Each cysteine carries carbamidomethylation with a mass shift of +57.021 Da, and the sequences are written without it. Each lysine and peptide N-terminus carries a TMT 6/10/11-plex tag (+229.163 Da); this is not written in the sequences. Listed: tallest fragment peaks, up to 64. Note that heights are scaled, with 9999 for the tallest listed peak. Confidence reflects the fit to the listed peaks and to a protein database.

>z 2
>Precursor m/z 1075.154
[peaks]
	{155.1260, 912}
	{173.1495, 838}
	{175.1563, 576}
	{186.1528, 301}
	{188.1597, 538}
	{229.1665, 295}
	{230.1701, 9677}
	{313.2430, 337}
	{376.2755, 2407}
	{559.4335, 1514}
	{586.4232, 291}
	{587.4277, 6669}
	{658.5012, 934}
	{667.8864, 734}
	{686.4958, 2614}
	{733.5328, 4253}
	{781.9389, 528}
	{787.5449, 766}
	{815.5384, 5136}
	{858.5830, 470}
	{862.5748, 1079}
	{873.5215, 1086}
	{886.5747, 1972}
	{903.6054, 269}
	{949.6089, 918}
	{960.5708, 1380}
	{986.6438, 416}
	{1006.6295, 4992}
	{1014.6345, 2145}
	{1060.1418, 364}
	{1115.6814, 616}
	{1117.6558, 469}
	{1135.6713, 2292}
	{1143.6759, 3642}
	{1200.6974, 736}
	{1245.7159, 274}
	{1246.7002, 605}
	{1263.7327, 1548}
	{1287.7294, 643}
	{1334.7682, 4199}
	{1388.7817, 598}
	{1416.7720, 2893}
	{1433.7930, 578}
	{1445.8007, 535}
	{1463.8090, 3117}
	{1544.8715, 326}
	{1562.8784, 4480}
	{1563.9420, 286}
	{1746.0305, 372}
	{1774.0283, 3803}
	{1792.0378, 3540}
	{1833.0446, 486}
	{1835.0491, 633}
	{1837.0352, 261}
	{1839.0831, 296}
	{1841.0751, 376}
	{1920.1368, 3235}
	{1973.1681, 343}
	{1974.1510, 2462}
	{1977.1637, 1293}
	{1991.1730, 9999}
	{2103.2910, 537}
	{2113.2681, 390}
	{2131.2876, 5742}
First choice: KVEAQEGSEKK
ID confidence: 0.99
Mods: only the fixed ones
Elemental formula: C83[13C]16H169N19[15N]4O28
Calculated mass: 2148.2926 Da
Explained intensity: 68%
Bonds covered: 10 of 10
Protein: Small ribosomal subunit protein uS19 (rpsS, P66493)
Species: Staphylococcus aureus
Precursor neutral mass: 2148.293 Da
Order not fixed by the main ion series: none
Marked peaks: 230.1701 is intact tag, 587.4277 is b1, 815.5384 is b3, 1006.6295 is y5, 1562.8784 is y10, 733.5328 is y2, 1334.7682 is y8, 1774.0283 is b10, 1143.6759 is b6, 1463.8090 is y9, 1416.7720 is b9, 686.4958 is b2, 376.2755 is y1, 1135.6713 is y6, 1014.6345 is b5, 886.5747 is b4, 1263.7327 is y7, 559.4335 is a1, 862.5748 is y3, 658.5012 is a2, 949.6089 is y4, 787.5449 is a3, 1200.6974 is b7, 667.8864 is y8++, 1287.7294 is b8, 1115.6814 is a6, 1246.7002 is y7-NH3, 1388.7817 is a9, 1445.8007 is y9-H2O, 781.9389 is y10++, 858.5830 is a4, 1117.6558 is y6-H2O, 986.6438 is a5, 1746.0305 is a10, 1544.8715 is y10-H2O, 1245.7159 is y7-H2O

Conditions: Organism: Staphylococcus aureus. Digestion: trypsin. Which instrument? Q Exactive.